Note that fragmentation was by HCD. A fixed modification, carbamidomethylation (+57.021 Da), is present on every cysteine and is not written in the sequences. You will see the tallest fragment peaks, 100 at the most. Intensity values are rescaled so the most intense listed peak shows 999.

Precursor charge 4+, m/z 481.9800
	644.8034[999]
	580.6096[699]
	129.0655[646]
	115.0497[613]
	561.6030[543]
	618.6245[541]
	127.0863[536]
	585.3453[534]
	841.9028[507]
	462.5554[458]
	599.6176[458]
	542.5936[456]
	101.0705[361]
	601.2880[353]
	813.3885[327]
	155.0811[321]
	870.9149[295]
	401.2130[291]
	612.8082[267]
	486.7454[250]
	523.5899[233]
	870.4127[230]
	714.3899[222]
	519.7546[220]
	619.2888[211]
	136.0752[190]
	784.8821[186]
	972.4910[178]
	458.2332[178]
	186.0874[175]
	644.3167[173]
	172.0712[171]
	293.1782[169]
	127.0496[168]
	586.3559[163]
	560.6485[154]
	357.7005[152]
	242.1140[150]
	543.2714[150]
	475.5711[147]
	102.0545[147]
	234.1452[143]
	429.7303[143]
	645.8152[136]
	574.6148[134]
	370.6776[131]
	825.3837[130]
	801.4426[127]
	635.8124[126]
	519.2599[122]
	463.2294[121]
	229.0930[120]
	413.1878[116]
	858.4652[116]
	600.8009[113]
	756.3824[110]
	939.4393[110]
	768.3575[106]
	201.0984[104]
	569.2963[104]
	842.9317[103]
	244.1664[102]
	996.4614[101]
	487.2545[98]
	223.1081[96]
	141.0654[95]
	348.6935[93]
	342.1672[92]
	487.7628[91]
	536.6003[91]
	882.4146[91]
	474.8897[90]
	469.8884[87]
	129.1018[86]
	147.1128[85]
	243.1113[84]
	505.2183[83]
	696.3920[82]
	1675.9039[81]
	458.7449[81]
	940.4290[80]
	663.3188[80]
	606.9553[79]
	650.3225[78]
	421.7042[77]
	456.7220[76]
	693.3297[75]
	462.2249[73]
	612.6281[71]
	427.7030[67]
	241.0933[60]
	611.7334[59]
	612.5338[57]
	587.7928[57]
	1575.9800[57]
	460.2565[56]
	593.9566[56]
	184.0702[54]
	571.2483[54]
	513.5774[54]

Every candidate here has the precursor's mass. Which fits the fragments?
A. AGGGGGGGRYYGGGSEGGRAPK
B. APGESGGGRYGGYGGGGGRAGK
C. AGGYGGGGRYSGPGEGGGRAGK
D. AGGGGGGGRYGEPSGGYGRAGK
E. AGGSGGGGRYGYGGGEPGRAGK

A

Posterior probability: 99%
Fragment assignments: 147.1128 (y1); 244.1664 (y2); 585.3453 (y6); 293.1782 (y6(2+)); 714.3899 (y7); 357.7005 (y7(2+)); 401.2130 (y8(2+)); 429.7303 (y9(2+)); 458.2332 (y10(2+)); 972.4910 (y11); 486.7454 (y11(2+)); 784.8821 (y16(2+)); 523.5899 (y16(3+)); 813.3885 (y17(2+)); 542.5936 (y17(3+)); 841.9028 (y18(2+)); 561.6030 (y18(3+)); 870.4127 (y19(2+)); 580.6096 (y19(3+)); 599.6176 (y20(3+)); 618.6245 (y21(3+)); 129.0655 (b2); 186.0874 (b3); 243.1113 (b4); 129.1018 (y1-H2O); 348.6935 (y7-H2O(2+)); 101.0705 (a2); 115.0497 (int. GG); 172.0712 (int. GGG); 229.0930 (int. GGGG); 102.0545 (imm E); 136.0752 (imm Y); 870.9149 (y19(2+)+i)